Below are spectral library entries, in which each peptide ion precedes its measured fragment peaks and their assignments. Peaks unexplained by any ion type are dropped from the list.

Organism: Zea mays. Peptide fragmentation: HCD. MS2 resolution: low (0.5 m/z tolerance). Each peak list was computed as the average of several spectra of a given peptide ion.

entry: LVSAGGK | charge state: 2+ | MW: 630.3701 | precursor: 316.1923
- 147.1 (10000) (y1)
- 195.1 (1064) (b2-H2O)
- 213.1 (1205) (b2)
- 243.2 (1988) (y3-H2O)
- 261.2 (659) (y3)
- 371.3 (3405) (b4)
- 372.2 (808) (b4 M+1)
- 500.3 (2239) (y6-H2O)
- 518.4 (1886) (y6)
- 519.3 (319) (y6 M+1)
Estimated confidence: fairly high

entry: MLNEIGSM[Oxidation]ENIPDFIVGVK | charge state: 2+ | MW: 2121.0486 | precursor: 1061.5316
- 147.2 (1045) (y1)
- 217.2 (1737) (a2)
- 228.2 (779) (y2-H2O)
- 246.3 (803) (y2)
- 303.2 (2230) (y3)
- 359.2 (2352) (b3)
- 385.4 (667) (y4-NH3)
- 402.3 (2129) (y4)
- 460.2 (1257) (a4)
- 470.3 (784) (b4-H2O)
- 471.3 (918) (b4-NH3)
- 488.3 (3743) (b4)
- 489.3 (1091) (b4 M+1)
- 515.4 (940) (y5)
- 573.4 (1272) (a5)
- 584.4 (743) (b5-NH3)
- 601.4 (873) (b5)
- 662.5 (2041) (y6)
- 663.5 (762) (y6 M+1)
- 728.5 (824) (b7-NH3)
- 761.6 (681) (y14^2)
- 874.6 (10000) (y8)
- 875.6 (4875) (y8 M+1)
- 987.7 (1487) (y9)
- 988.6 (806) (y9 M+1)
- 1101.7 (1213) (y10)
- 1102.7 (1010) (y10 M+1)
- 1230.7 (1385) (y11)
- 1231.7 (1027) (y11 M+1)
- 1377.8 (620) (y12)
- 1464.8 (620) (y13)
- 1521.9 (2788) (y14)
- 1522.9 (2634) (y14 M+1)
Estimated confidence: high

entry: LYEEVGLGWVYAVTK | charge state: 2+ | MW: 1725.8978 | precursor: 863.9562
- 136.0 (9849) (imm. Y)
- 147.1 (1461) (y1)
- 159.1 (1638) (imm. W)
- 248.2 (3240) (y2)
- 249.2 (10000) (a2)
- 259.1 (2944) (b2-H2O)
- 277.2 (5688) (b2)
- 347.4 (1738) (y3)
- 406.2 (2517) (b3)
- 418.4 (2759) (y4)
- 535.3 (2927) (b4)
- 581.4 (4834) (y5)
- 582.4 (1553) (y5 M+1)
- 680.5 (2404) (y6)
- 691.5 (1324) (b6)
- 866.6 (1689) (y7)
- 923.6 (6919) (y8)
- 924.6 (3835) (y8 M+1)
- 1036.7 (1681) (y9)
- 1093.7 (8423) (y10)
- 1094.7 (5874) (y10 M+1)
- 1192.8 (2378) (y11)
- 1193.8 (1904) (y11 M+1)
- 1321.8 (1497) (y12)
- 1450.8 (1359) (y13)
- 1451.9 (1278) (y13 M+1)
Estimated confidence: high

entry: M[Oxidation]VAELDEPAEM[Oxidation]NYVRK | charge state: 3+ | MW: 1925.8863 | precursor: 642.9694
- 129.3 (3066) (y1-H2O)
- 147.1 (1897) (y1)
- 219.2 (10000) (a2)
- 229.1 (2136) (b2-H2O)
- 247.2 (3250) (b2)
- 303.3 (1373) (y2)
- 318.2 (2771) (b3)
- 553.5 (1418) (y9-H2O^2)
- 562.5 (8228) (y9^2)
- 565.4 (1757) (y4)
- 679.5 (1759) (y5)
- 684.5 (2520) (y11^2)
- 740.6 (3469) (y12^2)
- 805.6 (2351) (y13^2)
- 826.5 (1864) (y6)
- 841.2 (3684) (y14^2)
- 1026.6 (1345) (y8)
- 1123.6 (5771) (y9)
- 1124.6 (2554) (y9 M+1)
Estimated confidence: high

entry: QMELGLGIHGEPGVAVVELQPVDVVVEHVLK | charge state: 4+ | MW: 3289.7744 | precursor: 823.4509
- 242.3 (1340) (y2-H2O or b2-H2O)
- 260.3 (1055) (y2 or b2)
- 371.3 (796) (b3-H2O)
- 372.3 (1039) (b3-NH3)
- 496.5 (1606) (y4)
- 542.4 (1182) (b5-NH3)
- 617.5 (1823) (y11^2)
- 625.5 (1224) (y5)
- 710.2 (1683) (b14^2)
- 724.6 (1786) (y6)
- 736.8 (6621) (b15-H2O^2)
- 745.7 (5098) (b15^2)
- 786.3 (4038) (b16-H2O^2)
- 795.3 (2756) (b16^2)
- 900.3 (2172) (b18-H2O^2)
- 922.7 (1229) (y8)
- 1037.7 (2773) (y9)
- 1038.7 (1560) (y9 M+1)
- 1136.7 (838) (y10)
- 1147.7 (874) (b11-H2O)
- 1148.7 (2400) (b11-NH3)
- 1165.7 (760) (b11)
- 1233.8 (10000) (y11)
- 1302.7 (1113) (b13-NH3)
- 1344.8 (1340) (y12-NH3)
- 1345.9 (880) (y12-NH3 M+1)
- 1472.8 (959) (b15-NH3)
- 1473.8 (795) (b15-NH3 M+1)
Estimated confidence: high

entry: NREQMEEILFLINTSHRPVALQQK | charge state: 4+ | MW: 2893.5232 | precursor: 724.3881
- 403.3 (346) (y3)
- 659.4 (1226) (b5)
- 690.2 (3997) (y12^2)
- 746.7 (6924) (y13^2)
- 783.5 (985) (y7)
- 788.5 (1732) (b6)
- 876.8 (10000) (y15^2)
- 889.5 (757) (a7)
- 917.5 (8457) (b7)
- 918.5 (2979) (b7 M+1)
- 933.4 (4382) (y16^2)
- 939.7 (518) (y8)
- 989.8 (803) (y17^2)
- 1002.6 (676) (a8)
- 1030.6 (5093) (b8)
- 1031.6 (2289) (b8 M+1)
- 1054.3 (447) (y18^2)
- 1076.7 (480) (y9)
- 1115.7 (591) (a9)
- 1143.6 (2468) (b9)
- 1144.6 (1187) (b9 M+1)
- 1264.8 (451) (y11)
- 1290.7 (1047) (b10)
- 1291.7 (620) (b10 M+1)
- 1378.9 (543) (y12)
Estimated confidence: high